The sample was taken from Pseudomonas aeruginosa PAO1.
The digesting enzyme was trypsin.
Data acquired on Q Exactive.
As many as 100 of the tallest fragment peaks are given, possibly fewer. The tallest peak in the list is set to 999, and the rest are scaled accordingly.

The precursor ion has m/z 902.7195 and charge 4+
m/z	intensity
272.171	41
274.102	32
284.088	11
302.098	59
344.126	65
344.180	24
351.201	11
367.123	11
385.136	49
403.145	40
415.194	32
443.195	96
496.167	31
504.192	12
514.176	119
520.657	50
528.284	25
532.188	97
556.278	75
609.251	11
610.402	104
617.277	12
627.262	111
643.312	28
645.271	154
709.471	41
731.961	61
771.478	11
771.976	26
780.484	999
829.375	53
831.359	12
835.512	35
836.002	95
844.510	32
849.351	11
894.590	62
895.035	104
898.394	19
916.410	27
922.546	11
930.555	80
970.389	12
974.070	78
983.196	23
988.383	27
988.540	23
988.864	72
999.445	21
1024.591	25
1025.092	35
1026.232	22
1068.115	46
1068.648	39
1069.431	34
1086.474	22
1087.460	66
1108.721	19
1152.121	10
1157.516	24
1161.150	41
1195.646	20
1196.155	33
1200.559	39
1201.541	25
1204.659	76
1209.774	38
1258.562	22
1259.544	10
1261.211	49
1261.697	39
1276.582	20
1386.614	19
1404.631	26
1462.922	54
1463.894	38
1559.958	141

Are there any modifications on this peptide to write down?
No, there is none to report.

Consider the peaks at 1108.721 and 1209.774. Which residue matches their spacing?
The residue mass of threonine (T) is 101.048, which matches the gap of 101.053.

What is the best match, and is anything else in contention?
DGETELPDMVISGESTSATQPPGVTTLGKVPLKPR 99%

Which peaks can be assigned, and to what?
272.171 (y2), 274.102 (a3), 284.088 (b3-H2O), 302.098 (b3), 344.126 (int. PDM), 344.180 (int. TEL), 351.201 (int. PPGV), 385.136 (b4-H2O), 403.145 (b4), 443.195 (int. PDMV), 504.192 (a5), 514.176 (b5-H2O), 520.657 (y15³⁺), 532.188 (b5), 556.278 (int. PDMVI), 610.402 (y5), 617.277 (a6), 627.262 (b6-H2O), 643.312 (int. PDMVIS), 645.271 (b6), 709.471 (y6), 731.961 (y14²⁺), 771.478 (y15-H2O²⁺), 771.976 (y15-NH3²⁺), 780.484 (y15²⁺), 835.512 (y16-H2O²⁺), 836.002 (y16-NH3²⁺), 844.510 (y16²⁺), 894.590 (y8), 895.035 (y17²⁺), 930.555 (y18²⁺), 970.389 (b9-H2O), 974.070 (y19²⁺), 988.383 (b9), 988.540 (y29³⁺), 1024.591 (y20²⁺), 1025.092 (y20²⁺ isotope), 1026.232 (y30³⁺), 1068.115 (y21²⁺), 1087.460 (b10), 1108.721 (y10), 1152.121 (y23-H2O²⁺), 1161.150 (y23²⁺), 1195.646 (y24-H2O²⁺), 1196.155 (y24-NH3²⁺), 1200.559 (b11), 1204.659 (y24²⁺), 1209.774 (y11), 1261.211 (y25²⁺), 1462.922 (y14), 1559.958 (y15)

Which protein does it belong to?
Fe(3+)-pyochelin receptor (fptA, P42512), residues 43 to 77.

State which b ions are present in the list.
b3, b4, b5, b6, b9, b10 and b11.

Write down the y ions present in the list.
y2, y5, y6, y8, y10, y11, y14, y15, y16, y17, y18, y19, y20, y21, y23, y24, y25, y29 and y30.